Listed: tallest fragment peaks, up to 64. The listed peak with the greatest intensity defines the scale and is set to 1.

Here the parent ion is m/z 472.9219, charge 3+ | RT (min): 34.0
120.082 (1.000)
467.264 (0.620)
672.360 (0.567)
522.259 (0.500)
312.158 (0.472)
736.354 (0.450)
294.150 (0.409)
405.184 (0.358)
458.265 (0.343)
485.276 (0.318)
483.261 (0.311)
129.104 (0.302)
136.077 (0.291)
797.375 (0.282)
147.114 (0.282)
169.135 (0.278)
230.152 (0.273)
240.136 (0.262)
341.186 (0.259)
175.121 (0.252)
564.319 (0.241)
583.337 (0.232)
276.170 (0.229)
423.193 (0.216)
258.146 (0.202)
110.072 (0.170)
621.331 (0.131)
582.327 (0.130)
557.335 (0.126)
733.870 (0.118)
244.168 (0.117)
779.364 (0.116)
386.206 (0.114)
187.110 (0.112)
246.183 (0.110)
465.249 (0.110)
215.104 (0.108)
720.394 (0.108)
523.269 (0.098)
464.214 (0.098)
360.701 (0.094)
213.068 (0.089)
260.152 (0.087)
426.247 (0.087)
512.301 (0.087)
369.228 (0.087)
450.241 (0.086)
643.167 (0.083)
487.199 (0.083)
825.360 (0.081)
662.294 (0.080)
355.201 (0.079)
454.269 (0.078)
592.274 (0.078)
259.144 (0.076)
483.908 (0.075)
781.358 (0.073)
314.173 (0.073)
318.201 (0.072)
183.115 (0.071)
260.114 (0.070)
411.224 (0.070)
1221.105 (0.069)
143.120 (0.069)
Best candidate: EKQVPVDVVEM[Oxidation]K, 99%
Modified residues: oxidation on M11
Molecular formula: C61H105N15O21S
Theoretical neutral mass: 1415.7330 Da
Precursor mass error: +7.7 ppm
Matched intensity: 51%
Protein's organism: Homo sapiens
Observed mass: 1415.744 Da
Assignments:
m/z 147.114: y1
m/z 294.150: y2
m/z 423.193: y3
m/z 522.259: y4
m/z 621.331: y5
m/z 736.354: y6
m/z 258.146: b2
m/z 386.206: b3
m/z 485.276: b4
m/z 582.327: b5
m/z 129.104: y1-H2O
m/z 405.184: y3-H2O
m/z 458.265: y4-CH4SO
m/z 557.335: y5-CH4SO
m/z 672.360: y6-CH4SO
m/z 240.136: b2-H2O
m/z 467.264: b4-H2O
m/z 564.319: b5-H2O
m/z 230.152: a2
m/z 312.158: internal PVD
m/z 314.173: internal VDV
m/z 411.224: internal VPVD

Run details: Biological source: Homo sapiens. The protease here was trypsin. Fragmented by HCD.